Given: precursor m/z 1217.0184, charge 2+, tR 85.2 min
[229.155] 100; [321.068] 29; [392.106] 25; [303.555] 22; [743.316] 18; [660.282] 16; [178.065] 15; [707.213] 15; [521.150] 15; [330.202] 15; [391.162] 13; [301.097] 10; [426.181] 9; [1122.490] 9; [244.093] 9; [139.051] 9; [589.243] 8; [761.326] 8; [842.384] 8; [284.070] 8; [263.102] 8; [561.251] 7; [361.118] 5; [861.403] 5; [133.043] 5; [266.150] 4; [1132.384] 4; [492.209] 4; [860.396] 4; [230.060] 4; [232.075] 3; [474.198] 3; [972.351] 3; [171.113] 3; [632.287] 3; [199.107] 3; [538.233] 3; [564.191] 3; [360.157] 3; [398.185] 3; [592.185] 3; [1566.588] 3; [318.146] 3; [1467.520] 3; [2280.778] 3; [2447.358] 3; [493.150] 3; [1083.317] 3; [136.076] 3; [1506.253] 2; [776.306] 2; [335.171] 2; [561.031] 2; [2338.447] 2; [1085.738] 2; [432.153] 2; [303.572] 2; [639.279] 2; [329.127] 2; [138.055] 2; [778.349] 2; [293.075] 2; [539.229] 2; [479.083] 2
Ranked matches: {"C[Carbamidomethyl]C[Carbamidomethyl]AEADPPAC[Carbamidomethyl]YATVFDQFTPL": "99%"}
Modifications: carbamidomethylation on C1, carbamidomethylation on C2 and carbamidomethylation on C10
Elemental formula: C106H153N25O35S3
Calculated monoisotopic mass: 2432.0123 Da
Precursor error: +4.1 ppm
Explained intensity: 65%
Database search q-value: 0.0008
Source protein: Albumin (ALB, A0A3Q2I2E9)
Position in protein: 420-440
Organism: Equus caballus
Specificity: one end was not made by the enzyme
Fragment matches:
133.043  a1
136.076  Imm-Y
171.113  int TP-CO
199.107  int TP
229.155  y2
232.075  int C[Carbamidomethyl]A
244.093  int DQ
263.102  int FD
266.150  int PPA
293.075  a2
321.068  b2
329.127  int PAC[Carbamidomethyl]
330.202  y3
361.118  int C[Carbamidomethyl]AE
391.162  int FDQ
392.106  b3
426.181  int PPAC[Carbamidomethyl]
432.153  int C[Carbamidomethyl]AEA
492.209  int DQFT
493.150  a4
521.150  b4
538.233  int FDQF
564.191  a5
589.243  int PPAC[Carbamidomethyl]Y
592.185  b5
660.282  int PPAC[Carbamidomethyl]YA
707.213  b6
972.351  b9
1132.384  b10
1467.520  b13
1566.588  b14

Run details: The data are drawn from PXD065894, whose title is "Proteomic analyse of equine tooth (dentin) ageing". This one is from Equus caballus. The proteins had been digested by trypsin. MS instrument: Q Exactive HF.